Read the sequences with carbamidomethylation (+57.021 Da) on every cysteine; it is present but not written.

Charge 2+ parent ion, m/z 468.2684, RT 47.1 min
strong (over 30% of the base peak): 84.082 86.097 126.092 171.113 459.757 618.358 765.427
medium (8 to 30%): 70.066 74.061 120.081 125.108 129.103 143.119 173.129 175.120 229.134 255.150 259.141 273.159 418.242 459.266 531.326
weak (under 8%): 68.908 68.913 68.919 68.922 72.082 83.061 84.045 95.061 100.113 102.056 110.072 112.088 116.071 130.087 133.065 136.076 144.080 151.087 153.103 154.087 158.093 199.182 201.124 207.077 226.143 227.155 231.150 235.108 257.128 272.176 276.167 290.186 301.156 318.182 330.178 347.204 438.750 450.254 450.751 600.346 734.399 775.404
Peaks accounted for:
m/z 175.120: y1
m/z 276.167: y2
m/z 347.204: y3
m/z 418.242: y4
m/z 531.326: y5
m/z 618.358: y6
m/z 765.427: y7
m/z 171.113: b1
m/z 318.182: b2
m/z 158.093: y1-NH3
m/z 259.141: y2-NH3
m/z 330.178: y3-NH3
m/z 600.346: y6-H2O
m/z 301.156: b2-NH3
m/z 143.119: a1
m/z 290.186: a2
m/z 459.266: p-H2O^2
m/z 459.757: p-NH3^2
m/z 173.129: int(SL-CO)
m/z 201.124: int(SL)
m/z 235.108: int(FS)
m/z 74.061: imm. T
m/z 84.082: imm. K-NH3
m/z 86.097: imm. L/I
m/z 112.088: imm. R-NH3
m/z 120.081: imm. F
Peptide: [Acetyl]-KFSLAATR (strong)
Modifications: acetylation on the N-terminus
Chemical formula: C42H70N12O12
Theoretical neutral mass: 934.5236 Da
Mass error: -1.5 ppm
Matched intensity: 64%
Backbone bonds with an ion: 7 of 7
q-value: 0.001

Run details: Species in the dataset: Homo sapiens and Mus musculus. Conditions of this sample: material: cortex; genotype: wild type; treatment: immunoprecipitation with anti-CUL3; time: adult; extract: immunoprecipitate. Peptides were generated by digestion with trypsin. The instrument in this experiment was Q Exactive; ions were fragmented by HCD.